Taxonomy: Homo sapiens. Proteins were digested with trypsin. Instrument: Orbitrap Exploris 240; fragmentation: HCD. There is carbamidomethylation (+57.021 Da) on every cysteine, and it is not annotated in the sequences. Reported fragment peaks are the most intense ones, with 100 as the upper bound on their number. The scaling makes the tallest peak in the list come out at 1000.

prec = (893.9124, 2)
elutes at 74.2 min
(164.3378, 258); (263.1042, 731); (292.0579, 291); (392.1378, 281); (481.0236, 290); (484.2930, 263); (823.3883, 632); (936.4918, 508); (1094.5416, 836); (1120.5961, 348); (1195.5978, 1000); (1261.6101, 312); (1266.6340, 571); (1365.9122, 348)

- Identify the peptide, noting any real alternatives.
  FDEEATGTIQEDYLR
Confidence: 99%

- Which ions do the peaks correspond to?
  263.1042 is b2, 392.1378 is b3, 823.3883 is y6, 936.4918 is y7, 1094.5416 is y9, 1195.5978 is y10, 1266.6340 is y11